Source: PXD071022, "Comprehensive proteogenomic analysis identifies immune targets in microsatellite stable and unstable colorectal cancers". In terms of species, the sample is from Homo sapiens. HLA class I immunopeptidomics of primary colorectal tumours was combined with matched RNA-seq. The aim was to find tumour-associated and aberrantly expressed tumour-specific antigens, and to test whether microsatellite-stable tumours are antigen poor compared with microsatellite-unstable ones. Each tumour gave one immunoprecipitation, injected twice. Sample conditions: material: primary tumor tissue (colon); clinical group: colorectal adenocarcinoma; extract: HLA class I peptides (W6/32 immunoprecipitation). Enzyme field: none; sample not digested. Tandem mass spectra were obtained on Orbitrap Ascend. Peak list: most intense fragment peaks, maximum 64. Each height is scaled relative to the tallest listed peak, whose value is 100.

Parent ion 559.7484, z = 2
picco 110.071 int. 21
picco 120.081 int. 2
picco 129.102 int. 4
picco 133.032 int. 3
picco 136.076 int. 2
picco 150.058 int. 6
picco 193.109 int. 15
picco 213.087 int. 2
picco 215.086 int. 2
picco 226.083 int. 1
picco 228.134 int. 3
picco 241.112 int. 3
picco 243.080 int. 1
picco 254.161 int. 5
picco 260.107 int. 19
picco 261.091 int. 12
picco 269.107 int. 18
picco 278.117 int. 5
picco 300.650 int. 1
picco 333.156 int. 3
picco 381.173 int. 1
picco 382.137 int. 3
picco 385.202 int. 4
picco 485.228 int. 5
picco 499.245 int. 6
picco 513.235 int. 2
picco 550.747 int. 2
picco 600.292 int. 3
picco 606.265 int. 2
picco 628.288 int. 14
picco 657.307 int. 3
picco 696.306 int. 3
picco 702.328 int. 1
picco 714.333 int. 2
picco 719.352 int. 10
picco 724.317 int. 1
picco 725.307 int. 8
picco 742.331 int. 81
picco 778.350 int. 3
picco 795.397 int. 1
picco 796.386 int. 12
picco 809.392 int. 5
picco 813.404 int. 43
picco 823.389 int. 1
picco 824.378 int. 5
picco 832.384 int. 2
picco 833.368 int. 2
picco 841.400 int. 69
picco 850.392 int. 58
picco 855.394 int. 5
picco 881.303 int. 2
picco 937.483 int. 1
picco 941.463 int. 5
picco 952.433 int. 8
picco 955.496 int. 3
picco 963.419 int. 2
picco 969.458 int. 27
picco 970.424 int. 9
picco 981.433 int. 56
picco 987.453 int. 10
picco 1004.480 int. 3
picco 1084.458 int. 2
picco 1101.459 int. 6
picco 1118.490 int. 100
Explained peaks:
mz,ion
150.06,y1
606.27,y5
719.35,y6
850.39,y7
981.43,y8
269.11,b2
513.24,b4
855.39,b7
485.23,b8^2
702.33,y6-NH3
832.38,y7-H2O
833.37,y7-NH3
963.42,y8-H2O
382.14,b3-H2O
241.11,a2
550.75,prec-H2O^2
1118.49,prec
110.07,imm(H)
Interpretation: HMMIRGENM (0.99)
Precursor error: -0.8 ppm
Protein match: Asparagine--tRNA ligase, cytoplasmic (NARS1, O43776)
Residues: 234-242
Protein's organism: Homo sapiens
Measured neutral mass: 1117.482 Da